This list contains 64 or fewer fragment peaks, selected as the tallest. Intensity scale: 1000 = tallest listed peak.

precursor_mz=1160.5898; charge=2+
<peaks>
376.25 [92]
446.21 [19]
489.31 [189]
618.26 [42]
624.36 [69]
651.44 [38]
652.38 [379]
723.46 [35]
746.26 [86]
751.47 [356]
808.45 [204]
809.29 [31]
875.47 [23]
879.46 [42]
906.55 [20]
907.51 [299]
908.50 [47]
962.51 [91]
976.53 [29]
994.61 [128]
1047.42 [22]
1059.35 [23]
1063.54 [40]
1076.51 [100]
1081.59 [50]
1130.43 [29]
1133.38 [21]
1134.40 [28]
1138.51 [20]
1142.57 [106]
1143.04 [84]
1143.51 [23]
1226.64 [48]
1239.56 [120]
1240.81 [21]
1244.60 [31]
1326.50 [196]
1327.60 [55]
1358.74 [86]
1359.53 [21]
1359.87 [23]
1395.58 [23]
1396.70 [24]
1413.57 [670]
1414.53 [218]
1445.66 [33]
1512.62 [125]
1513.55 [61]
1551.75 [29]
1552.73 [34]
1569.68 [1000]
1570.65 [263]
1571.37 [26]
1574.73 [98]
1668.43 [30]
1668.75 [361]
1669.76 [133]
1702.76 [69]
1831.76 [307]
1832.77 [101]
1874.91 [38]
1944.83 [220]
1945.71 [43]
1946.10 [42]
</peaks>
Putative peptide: (tmtpro)-ALYVGVSSYNSEQTAEAAR 99%
Elemental formula: C94[13C]7H159N25[15N]2O35; Theoretical neutral mass: 2319.1667 Da; Precursor mass error: -0.7 ppm; Matched intensity: 92%; Bonds covered: 14 of 18; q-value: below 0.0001; Measured neutral mass: 2319.165 Da; Residues the ladder does not order: T14-A15, E16-R19
Fragment assignments:
<peaks>
376.25 [92] [b1]
446.21 [19] [y4]
489.31 [189] [b2]
618.26 [42] [y6]
624.36 [69] [a3]
651.44 [38] [n/a]
652.38 [379] [b3]
723.46 [35] [a4]
746.26 [86] [y7]
751.47 [356] [b4]
808.45 [204] [b5]
809.29 [31] [b5+i]
875.47 [23] [y8]
879.46 [42] [a6]
906.55 [20] [n/a]
907.51 [299] [b6]
908.50 [47] [b6+i]
962.51 [91] [y9]
976.53 [29] [b7-H2O]
994.61 [128] [b7]
1047.42 [22] [n/a]
1059.35 [23] [y10-NH3]
1063.54 [40] [b8-H2O]
1076.51 [100] [y10]
1081.59 [50] [b8]
1130.43 [29] [n/a]
1133.38 [21] [n/a]
1134.40 [28] [n/a]
1138.51 [20] [n/a]
1142.57 [106] [n/a]
1143.04 [84] [n/a]
1143.51 [23] [n/a]
1226.64 [48] [b9-H2O]
1239.56 [120] [y11]
1240.81 [21] [n/a]
1244.60 [31] [b9]
1326.50 [196] [y12]
1327.60 [55] [y12+i]
1358.74 [86] [b10]
1359.53 [21] [n/a]
1359.87 [23] [n/a]
1395.58 [23] [y13-H2O]
1396.70 [24] [y13-NH3]
1413.57 [670] [y13]
1414.53 [218] [y13+i]
1445.66 [33] [b11]
1512.62 [125] [y14]
1513.55 [61] [y14+i]
1551.75 [29] [y15-H2O]
1552.73 [34] [y15-NH3]
1569.68 [1000] [y15]
1570.65 [263] [y15+i]
1571.37 [26] [n/a]
1574.73 [98] [b12]
1668.43 [30] [n/a]
1668.75 [361] [y16]
1669.76 [133] [y16+i]
1702.76 [69] [b13]
1831.76 [307] [y17]
1832.77 [101] [y17+i]
1874.91 [38] [b15]
1944.83 [220] [y18]
1945.71 [43] [y18+i]
1946.10 [42] [n/a]
</peaks>

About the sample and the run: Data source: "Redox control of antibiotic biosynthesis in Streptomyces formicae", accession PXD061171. This one is from Streptomyces formicae. Recorded for this sample: material: whole-cell biomass; medium: SFM agar; time: 5 days growth. Cleaved with trypsin. For these measurements the instrument was Orbitrap Eclipse and fragmentation was done by CID. Fragment m/z values are accurate only to about 0.5.